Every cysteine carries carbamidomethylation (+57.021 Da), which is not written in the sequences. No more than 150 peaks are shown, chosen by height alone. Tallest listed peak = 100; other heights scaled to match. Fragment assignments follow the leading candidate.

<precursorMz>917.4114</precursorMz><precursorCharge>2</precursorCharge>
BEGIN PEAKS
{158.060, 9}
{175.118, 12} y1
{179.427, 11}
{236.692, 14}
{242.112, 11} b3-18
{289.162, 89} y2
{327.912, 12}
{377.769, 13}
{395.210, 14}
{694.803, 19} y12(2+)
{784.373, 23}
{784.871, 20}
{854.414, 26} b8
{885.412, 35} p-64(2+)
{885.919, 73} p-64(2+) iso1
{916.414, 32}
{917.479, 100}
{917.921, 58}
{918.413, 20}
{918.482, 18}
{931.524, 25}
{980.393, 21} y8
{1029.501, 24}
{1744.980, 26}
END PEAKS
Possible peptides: {"TTGWSAHIM(ox)EQTADNR": "90%"}
PTMs: oxidation on M9
Formula: C75H116N24O28S
Theoretical neutral mass: 1832.8112 Da
Precursor error: -1.6 ppm
Explained intensity: 41%
Backbone bonds with an ion: 4 of 15
Species: Bdellovibrio bacteriovorus
Neutral mass: 1832.808 Da
Residues whose order the peaks leave open: T1-W4, S5-I8, M9-D14

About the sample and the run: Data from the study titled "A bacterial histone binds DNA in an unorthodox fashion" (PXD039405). Conditions of this sample: organism: Bdellovibrio bacteriovorus; material: cells; extract: whole cell extract; method: Q Exactive, HCD, 120 min gradient. Digest: trypsin. Fragmentation method: HCD.